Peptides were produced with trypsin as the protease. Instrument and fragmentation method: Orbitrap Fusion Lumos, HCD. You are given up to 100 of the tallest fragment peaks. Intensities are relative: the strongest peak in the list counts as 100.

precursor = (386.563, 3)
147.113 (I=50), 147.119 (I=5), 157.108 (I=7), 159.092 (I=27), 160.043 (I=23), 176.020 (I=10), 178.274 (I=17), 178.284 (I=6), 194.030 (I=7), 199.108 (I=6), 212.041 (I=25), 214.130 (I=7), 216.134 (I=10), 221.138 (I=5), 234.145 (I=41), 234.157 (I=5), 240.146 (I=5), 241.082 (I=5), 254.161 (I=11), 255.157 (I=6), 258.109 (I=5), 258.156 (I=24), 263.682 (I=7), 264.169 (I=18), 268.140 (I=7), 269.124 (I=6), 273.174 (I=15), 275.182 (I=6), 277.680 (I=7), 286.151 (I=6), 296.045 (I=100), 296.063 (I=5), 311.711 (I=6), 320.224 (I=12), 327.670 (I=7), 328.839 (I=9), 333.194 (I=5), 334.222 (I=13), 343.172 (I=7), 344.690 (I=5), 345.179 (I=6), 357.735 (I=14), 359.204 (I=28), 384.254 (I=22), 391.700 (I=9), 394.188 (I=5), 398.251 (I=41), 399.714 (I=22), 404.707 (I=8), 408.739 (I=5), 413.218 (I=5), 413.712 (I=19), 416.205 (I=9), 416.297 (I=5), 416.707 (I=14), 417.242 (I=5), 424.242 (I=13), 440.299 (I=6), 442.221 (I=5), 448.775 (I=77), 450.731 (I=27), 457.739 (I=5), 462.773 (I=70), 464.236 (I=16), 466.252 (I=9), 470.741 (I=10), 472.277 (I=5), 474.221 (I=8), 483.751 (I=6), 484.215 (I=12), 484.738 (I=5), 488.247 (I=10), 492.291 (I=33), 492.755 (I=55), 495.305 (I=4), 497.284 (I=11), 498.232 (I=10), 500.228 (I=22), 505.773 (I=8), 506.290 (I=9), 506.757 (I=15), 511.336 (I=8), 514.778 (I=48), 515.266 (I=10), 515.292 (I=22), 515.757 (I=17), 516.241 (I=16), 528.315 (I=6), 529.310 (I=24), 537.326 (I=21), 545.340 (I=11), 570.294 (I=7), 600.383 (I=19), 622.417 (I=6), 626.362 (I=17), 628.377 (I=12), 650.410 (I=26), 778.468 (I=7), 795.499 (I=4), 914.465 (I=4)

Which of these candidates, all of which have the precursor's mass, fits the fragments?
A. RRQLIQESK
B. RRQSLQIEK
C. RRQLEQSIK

The answer is A, RRQLIQESK. Ion matches (b and y): 10 for A, 5 for B and 6 for C.

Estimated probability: 0.99
Fragment assignments:
m/z 147.113: y1
m/z 234.145: y2
m/z 157.108: b2^2
m/z 221.138: b3^2
m/z 277.680: b4^2
m/z 334.222: b5^2
m/z 795.499: b6
m/z 398.251: b6^2
m/z 462.773: b7^2
m/z 506.290: b8^2
m/z 216.134: y2-H2O
m/z 345.179: y3-H2O
m/z 474.221: y4-NH3
m/z 424.242: b3-NH3
m/z 537.326: b4-NH3
m/z 650.410: b5-NH3
m/z 778.468: b6-NH3
m/z 497.284: b8-H2O^2
m/z 511.336: internal RQLI